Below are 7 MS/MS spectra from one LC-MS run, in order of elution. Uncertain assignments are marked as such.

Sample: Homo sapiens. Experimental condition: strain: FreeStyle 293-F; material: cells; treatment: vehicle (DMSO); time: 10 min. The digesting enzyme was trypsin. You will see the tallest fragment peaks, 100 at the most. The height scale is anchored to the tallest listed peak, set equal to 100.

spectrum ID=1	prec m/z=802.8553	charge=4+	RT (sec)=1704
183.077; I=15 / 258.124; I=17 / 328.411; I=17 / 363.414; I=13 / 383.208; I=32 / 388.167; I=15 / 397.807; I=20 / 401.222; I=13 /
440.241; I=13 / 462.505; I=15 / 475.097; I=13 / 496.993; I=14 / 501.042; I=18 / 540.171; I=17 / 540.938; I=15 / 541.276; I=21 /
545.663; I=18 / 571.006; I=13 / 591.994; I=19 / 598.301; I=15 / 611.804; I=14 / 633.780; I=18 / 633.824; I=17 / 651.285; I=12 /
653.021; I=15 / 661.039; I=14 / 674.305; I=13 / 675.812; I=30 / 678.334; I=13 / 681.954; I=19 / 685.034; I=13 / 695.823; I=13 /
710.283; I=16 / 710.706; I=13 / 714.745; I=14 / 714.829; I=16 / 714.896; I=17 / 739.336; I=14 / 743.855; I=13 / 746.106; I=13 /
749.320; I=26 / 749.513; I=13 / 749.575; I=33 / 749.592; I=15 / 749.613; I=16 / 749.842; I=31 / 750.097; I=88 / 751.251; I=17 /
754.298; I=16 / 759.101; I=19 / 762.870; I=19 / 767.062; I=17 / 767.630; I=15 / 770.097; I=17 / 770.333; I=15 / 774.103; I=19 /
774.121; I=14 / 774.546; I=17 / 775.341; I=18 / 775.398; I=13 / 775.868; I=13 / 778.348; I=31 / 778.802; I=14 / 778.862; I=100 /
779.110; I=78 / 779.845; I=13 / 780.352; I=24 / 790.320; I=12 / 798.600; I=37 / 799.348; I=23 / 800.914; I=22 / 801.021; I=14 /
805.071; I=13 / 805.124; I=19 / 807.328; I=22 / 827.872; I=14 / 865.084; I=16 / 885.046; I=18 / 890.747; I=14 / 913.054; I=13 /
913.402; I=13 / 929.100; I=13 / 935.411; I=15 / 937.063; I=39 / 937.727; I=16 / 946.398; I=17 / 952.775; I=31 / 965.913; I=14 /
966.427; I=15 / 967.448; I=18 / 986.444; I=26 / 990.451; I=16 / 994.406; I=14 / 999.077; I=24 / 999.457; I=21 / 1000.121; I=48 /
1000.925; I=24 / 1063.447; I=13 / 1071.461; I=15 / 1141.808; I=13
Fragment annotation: 540.171 (y5); 710.283 (y7); 807.328 (y8); 935.411 (y9); 994.406 (y19^2+); 913.054 (y25^3+); 749.320 (y27^4+); 401.222 (b3); 675.812 (b11^2+); 770.333 (y15-H2O^2+); 383.208 (b3-H2O); 541.276 (b5-H2O); 678.334 (b6-H2O); 695.823 (b12-NH3^2+); 778.348 (prec-H3PO4^4+); 798.600 (prec-NH3^4+); 749.575 (y27^4+ 13C)
Candidates, best first:
* LTWASHEKMHEGDEGPGHHHKPGLGEGT[Phospho]P: tentative, 45%

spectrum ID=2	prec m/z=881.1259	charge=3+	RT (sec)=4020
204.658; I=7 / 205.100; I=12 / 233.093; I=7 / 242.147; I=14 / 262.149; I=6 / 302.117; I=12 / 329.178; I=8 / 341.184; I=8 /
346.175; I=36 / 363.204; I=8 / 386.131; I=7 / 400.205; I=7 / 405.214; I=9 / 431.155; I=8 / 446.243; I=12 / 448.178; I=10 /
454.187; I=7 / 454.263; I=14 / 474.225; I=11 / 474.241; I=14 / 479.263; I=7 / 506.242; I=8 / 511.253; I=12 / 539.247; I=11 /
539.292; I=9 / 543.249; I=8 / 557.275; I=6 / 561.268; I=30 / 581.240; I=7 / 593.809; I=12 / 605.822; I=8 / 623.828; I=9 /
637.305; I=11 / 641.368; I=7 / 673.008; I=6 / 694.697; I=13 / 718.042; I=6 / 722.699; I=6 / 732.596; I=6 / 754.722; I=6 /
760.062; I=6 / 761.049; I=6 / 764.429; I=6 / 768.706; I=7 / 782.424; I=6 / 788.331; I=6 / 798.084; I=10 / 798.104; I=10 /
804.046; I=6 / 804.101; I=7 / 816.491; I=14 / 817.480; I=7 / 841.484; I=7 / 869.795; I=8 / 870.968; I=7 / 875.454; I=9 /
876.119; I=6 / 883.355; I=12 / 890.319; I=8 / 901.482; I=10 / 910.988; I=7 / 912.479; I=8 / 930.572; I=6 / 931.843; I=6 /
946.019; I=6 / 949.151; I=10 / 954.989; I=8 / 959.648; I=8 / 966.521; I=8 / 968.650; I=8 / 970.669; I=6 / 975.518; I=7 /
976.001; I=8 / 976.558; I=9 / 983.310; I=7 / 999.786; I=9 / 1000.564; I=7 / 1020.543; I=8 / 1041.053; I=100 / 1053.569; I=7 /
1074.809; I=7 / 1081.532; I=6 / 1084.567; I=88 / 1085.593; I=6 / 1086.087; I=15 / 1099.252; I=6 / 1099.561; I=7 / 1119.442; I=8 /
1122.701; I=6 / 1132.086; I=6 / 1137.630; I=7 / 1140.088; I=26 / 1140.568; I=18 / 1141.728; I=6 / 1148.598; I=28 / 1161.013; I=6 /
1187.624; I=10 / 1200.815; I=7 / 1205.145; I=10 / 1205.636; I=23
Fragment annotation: 764.429 (y6); 901.482 (y7); 1000.564 (y8); 593.809 (y10^2+); 870.968 (y15^2+); 1041.053 (y19^2+); 1084.567 (y20^2+); 1148.598 (y21^2+); 1205.145 (y22^2+); 233.093 (b2); 346.175 (b3); 474.241 (b4); 561.268 (b5); 1140.088 (y21-NH3^2+); 543.249 (b5-H2O); 205.100 (a2); 446.243 (a4); 875.454 (prec-NH3^3+); 341.184 (int. PSGV); 454.263 (int. PSGVI)
Candidates, best first:
* TMIQSPSGVILQEAADVHARYIEL: good, 90%
Taxon: Homo sapiens

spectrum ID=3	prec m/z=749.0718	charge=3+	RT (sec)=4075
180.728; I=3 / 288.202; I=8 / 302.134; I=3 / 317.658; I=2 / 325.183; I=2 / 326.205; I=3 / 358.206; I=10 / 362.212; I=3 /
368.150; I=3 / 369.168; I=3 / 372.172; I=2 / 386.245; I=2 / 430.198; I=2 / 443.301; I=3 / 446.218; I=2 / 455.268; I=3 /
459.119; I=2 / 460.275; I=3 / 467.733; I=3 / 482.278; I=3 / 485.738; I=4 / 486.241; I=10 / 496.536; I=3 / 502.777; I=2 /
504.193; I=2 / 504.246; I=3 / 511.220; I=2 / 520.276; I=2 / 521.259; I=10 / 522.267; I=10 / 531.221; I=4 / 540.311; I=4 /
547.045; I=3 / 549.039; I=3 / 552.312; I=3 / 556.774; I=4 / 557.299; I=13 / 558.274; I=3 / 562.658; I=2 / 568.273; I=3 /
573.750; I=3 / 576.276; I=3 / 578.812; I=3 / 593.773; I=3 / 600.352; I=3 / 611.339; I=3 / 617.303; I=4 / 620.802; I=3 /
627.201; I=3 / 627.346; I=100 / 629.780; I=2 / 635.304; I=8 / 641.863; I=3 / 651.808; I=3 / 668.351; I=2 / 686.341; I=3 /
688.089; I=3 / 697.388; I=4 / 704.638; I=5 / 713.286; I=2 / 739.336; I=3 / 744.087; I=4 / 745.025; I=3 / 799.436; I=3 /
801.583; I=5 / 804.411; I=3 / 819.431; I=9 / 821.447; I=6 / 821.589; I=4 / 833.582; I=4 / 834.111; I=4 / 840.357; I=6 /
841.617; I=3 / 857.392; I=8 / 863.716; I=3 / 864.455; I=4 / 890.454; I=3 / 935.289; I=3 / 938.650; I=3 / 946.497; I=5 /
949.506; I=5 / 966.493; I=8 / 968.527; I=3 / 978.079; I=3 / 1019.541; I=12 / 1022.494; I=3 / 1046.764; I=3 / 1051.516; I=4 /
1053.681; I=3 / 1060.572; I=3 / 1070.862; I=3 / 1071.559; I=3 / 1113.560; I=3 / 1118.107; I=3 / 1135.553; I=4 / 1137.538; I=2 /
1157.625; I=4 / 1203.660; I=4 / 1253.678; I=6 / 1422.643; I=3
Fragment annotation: 358.206 (y3); 521.259 (y4); 635.304 (y5); 819.431 (y7); 1019.541 (y9); 1203.660 (y11); 857.392 (b8); 504.246 (y4-NH3); 840.357 (b8-NH3); 522.267 (y4 13C)
Candidates, best first:
* C[Carbamidomethyl]AAQALQNIAAISLAINYPNK at M+1: fair, 65%

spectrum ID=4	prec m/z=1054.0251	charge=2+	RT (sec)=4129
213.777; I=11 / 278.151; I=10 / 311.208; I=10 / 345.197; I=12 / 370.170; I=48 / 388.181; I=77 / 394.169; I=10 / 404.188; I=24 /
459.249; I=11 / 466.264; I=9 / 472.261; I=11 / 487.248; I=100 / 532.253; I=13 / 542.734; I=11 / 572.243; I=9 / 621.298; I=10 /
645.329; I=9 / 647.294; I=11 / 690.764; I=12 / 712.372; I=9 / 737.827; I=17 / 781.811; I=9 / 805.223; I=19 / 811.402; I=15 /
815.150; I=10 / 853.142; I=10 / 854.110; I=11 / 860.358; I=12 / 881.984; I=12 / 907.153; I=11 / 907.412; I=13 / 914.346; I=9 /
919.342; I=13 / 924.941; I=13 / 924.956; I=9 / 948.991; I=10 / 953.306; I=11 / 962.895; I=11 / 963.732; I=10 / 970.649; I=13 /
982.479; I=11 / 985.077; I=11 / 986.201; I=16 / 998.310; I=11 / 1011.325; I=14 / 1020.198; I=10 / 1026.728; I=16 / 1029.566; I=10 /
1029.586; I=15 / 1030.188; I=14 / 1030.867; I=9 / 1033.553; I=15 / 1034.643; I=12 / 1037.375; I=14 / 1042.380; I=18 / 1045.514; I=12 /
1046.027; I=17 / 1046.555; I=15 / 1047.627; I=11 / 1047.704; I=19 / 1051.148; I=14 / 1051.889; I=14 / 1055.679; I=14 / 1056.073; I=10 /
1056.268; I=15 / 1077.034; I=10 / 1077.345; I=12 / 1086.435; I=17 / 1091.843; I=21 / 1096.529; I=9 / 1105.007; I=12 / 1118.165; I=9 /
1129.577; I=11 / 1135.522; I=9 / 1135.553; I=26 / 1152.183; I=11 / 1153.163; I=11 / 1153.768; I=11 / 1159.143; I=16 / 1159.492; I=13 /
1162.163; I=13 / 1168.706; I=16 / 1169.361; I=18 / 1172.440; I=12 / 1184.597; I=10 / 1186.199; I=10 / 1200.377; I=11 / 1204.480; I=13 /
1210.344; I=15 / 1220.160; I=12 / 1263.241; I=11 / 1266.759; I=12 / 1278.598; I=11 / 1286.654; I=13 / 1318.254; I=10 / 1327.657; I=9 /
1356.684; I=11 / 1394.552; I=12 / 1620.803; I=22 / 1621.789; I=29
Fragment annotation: 404.188 (y3); 532.253 (y4); 645.329 (y5); 907.412 (y7); 1135.553 (y9); 1620.803 (y13); 388.181 (b3); 487.248 (b4); 712.372 (b6); 370.170 (b3-H2O); 1045.514 (prec-NH3^2+)
Candidates, best first:
* [Carbamidomethyl]-TTQVPQFILDDFIQNDR: fair, 75%

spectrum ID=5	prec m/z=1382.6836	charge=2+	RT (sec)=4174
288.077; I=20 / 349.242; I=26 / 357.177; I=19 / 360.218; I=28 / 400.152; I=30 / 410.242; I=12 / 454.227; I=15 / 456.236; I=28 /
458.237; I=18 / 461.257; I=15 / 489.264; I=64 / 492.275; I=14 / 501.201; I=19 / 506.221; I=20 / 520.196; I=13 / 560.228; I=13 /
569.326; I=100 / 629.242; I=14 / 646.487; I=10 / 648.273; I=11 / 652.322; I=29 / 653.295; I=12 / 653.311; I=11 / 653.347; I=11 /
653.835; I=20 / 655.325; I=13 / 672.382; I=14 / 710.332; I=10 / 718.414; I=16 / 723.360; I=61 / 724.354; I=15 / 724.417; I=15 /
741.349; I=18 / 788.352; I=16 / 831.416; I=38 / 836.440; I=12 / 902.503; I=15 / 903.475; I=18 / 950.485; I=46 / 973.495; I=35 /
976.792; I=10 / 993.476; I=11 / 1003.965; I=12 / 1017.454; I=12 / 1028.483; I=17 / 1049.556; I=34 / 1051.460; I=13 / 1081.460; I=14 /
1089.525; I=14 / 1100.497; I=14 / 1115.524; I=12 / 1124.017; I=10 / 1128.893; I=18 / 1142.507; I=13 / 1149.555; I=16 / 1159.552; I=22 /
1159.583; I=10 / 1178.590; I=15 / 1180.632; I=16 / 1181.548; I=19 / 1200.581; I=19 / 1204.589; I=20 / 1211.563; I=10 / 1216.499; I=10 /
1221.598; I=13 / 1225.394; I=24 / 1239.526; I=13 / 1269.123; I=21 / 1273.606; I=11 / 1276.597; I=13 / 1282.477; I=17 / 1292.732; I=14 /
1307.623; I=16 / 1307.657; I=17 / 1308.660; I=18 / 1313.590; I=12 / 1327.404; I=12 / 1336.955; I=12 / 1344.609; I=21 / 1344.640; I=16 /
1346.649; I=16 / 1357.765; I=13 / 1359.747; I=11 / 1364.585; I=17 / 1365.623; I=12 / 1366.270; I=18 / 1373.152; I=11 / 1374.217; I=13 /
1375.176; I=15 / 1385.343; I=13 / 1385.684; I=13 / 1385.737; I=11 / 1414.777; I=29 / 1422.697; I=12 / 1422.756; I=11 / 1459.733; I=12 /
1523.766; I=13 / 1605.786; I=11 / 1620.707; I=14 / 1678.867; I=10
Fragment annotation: 360.218 (y3); 489.264 (y4); 652.322 (y5); 723.360 (y6); 836.440 (y7); 950.485 (y8); 1049.556 (y9); 1178.590 (y10); 1307.657 (y11); 1605.786 (y14); 1204.589 (y22^2+); 1269.123 (y23^2+); 357.177 (b3); 456.236 (b4); 569.326 (b5); 831.416 (b7); 973.495 (b9); 1159.552 (b11); 1273.606 (b12); 1344.640 (b13); 1089.525 (y20-H2O^2+); 506.221 (int. YENV); 1308.660 (y11 13C)
Candidates, best first:
* [Carbamidomethyl]-VAEVLFDAADANAIEEVNLAYENVK: fair, 75%

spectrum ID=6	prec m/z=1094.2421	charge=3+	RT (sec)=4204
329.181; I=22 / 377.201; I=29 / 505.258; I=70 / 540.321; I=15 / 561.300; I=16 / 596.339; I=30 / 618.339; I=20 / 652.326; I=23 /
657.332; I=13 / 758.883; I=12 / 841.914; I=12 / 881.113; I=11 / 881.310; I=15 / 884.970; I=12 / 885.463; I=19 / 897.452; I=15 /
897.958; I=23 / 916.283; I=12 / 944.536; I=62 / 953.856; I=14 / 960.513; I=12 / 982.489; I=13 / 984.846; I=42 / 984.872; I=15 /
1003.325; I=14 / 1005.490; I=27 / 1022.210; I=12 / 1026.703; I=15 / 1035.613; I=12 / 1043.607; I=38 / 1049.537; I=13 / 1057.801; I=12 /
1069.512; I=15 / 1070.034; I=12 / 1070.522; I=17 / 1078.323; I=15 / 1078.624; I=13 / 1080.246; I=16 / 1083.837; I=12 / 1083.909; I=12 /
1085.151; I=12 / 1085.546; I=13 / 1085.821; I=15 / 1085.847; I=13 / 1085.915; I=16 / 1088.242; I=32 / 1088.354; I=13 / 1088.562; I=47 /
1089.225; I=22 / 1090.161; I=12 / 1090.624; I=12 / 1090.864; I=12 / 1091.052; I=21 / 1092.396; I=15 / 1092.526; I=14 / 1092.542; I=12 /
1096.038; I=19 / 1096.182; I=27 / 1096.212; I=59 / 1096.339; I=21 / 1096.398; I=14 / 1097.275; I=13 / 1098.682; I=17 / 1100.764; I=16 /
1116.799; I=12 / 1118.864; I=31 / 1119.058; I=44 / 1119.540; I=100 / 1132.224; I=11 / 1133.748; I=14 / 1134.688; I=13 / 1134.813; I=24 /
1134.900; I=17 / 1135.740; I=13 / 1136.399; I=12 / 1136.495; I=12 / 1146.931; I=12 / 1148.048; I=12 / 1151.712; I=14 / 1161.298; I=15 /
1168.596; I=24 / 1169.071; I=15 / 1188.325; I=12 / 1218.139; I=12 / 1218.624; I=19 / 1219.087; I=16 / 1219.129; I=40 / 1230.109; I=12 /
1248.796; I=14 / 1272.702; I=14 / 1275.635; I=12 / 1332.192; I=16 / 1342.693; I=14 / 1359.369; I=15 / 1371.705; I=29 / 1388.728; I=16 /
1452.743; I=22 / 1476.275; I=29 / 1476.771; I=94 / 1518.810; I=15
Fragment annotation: 377.201 (y3); 505.258 (y4); 618.339 (y5); 944.536 (y8); 1043.607 (y9); 1342.693 (y24^2+); 1476.275 (y27^2+); 1022.210 (y28^3+); 329.181 (b3); 596.339 (b6); 652.326 (b13^2+); 897.452 (b17^2+); 1069.512 (b20^2+); 1119.058 (b21^2+); 1168.596 (b22^2+); 1218.139 (b23^2+); 1092.542 (b11-NH3); 1088.242 (prec-NH3^3+); 897.958 (b17^2+ 13C); 1476.771 (y27^2+ 13C)
Candidates, best first:
* TNLPLGPSIDTHGETFLSQEVVVNLLQETK at M+1: fair, 75%
* TNLPLGPSIDTHGETFLSQ[Deamidated]EVVVNLLQETK: speculative, 10%
Taxon: Homo sapiens

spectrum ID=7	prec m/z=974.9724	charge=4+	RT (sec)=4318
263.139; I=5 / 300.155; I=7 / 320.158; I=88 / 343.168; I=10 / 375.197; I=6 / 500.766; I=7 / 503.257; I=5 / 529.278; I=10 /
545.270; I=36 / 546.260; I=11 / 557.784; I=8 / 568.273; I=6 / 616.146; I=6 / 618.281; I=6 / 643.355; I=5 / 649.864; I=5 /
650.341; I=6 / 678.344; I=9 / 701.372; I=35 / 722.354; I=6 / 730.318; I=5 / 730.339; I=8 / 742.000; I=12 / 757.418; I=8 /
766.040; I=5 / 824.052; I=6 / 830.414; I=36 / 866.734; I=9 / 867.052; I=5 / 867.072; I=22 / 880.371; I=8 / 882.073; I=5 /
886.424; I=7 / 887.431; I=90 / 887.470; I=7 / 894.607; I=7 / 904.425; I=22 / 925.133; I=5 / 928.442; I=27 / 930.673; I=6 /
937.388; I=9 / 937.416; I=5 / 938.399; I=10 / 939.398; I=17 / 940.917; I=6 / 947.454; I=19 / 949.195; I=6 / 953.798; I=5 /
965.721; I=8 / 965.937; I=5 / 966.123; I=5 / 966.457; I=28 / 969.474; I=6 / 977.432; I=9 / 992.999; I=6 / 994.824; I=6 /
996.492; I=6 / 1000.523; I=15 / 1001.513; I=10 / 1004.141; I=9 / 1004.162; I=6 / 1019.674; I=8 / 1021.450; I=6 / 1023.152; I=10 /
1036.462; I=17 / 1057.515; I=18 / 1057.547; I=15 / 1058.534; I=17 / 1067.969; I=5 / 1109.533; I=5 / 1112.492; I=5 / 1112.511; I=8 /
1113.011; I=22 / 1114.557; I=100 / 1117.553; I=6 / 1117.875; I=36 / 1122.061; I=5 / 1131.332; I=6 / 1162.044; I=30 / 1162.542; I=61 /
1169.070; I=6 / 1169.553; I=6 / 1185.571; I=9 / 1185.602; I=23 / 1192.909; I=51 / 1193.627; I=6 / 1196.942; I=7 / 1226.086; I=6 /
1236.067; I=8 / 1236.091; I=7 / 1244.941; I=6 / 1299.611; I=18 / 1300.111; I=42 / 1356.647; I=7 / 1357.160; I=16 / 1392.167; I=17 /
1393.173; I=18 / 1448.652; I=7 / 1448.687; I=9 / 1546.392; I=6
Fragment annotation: 320.158 (y3); 545.270 (y5); 701.372 (y6); 830.414 (y7); 887.431 (y8); 1000.523 (y9); 500.766 (y9^2+); 1057.547 (y10); 529.278 (y10^2+); 1114.557 (y11); 557.784 (y11^2+); 1185.602 (y12); 263.139 (b2); 977.432 (b18^2+); 1113.011 (b21^2+); 1162.542 (b22^2+); 1236.067 (b23^2+); 1300.111 (b24^2+); 867.072 (b24^3+); 1356.647 (b25^2+); 1392.167 (b26^2+); 928.442 (b26^3+); 947.454 (b27^3+); 966.457 (b28^3+); 1004.162 (b29^3+); 1023.152 (b30^3+); 300.155 (int. IGE); 1357.160 (b25^2+ 13C)
Candidates, best first:
* VYAEADSQ[Deamidated]ESADHLAHEVSLAVFQLAGGIGERPQPGF: tentative, 60%
* VYAEADSQESADHLAHEVSLAVFQLAGGIGERPQPGF at M+1: speculative, 10%